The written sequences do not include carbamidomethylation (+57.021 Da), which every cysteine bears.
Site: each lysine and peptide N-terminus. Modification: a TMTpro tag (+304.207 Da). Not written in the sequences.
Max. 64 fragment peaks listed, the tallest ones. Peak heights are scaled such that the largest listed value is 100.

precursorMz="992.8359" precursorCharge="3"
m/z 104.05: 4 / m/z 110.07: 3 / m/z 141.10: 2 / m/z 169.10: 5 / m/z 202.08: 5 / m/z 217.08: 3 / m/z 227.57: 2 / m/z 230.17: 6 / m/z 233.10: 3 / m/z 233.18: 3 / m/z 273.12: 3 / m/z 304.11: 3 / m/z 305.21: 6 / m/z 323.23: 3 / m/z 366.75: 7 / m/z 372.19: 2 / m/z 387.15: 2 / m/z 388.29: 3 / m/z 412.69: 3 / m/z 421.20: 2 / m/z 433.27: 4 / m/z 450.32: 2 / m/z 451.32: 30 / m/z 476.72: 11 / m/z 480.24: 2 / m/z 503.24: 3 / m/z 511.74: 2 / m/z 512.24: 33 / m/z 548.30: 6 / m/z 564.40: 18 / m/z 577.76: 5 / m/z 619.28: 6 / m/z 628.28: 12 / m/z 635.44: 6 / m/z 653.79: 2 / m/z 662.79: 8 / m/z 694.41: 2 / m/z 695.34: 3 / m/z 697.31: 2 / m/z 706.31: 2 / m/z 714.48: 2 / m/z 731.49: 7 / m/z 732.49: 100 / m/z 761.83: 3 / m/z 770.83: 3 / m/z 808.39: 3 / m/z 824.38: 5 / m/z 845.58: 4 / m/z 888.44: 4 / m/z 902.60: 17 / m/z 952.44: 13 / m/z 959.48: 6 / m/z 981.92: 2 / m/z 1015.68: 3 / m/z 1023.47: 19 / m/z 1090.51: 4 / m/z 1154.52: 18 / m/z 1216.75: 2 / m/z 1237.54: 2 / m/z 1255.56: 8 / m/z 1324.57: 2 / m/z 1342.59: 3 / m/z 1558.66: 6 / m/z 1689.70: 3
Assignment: QDM(+15.99)EQAMTSSEMANSLGLPALK
Estimated probability: 0.99
Competing matches: none close
Mods: oxidation on M3
Chemical formula: C112[13C]14H212N28[15N]4O43S3
Precursor mass error: -1.4 ppm
Intensity explained: 71%
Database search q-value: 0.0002
Measured neutral mass: 2975.486 Da
Peak annotations: 451.32: y1, 564.40: y2, 635.44: y3, 732.49: y4, 366.75: y4^2, 845.58: y5, 902.60: y6, 1015.68: y7, 1216.75: y9, 433.27: b1, 548.30: b2, 695.34: b3, 824.38: b4, 952.44: b5, 1023.47: b6, 1154.52: b7, 1255.56: b8, 1342.59: b9, 1558.66: b11, 1689.70: b12, 714.48: y4-H2O, 888.44: b5-CH4SO, 959.48: b6-CH4SO, 1090.51: b7-CH4SO, 1237.54: b8-H2O, 1324.57: b9-H2O, 141.10: internal PA-CO, 169.10: internal PA, 202.08: internal NS, 217.08: internal SE, 233.10: internal MT, 273.12: internal ANS, 304.11: internal SSE, 372.19: internal NSLG, 104.05: imm(M), 305.21: tag ion

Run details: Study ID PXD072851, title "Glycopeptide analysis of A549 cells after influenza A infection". Sample details: organism: Homo sapiens; influenza A virus; strain: A549; material: cells; fraction: F14. Digest: trypsin. Fragment ions were generated by HCD.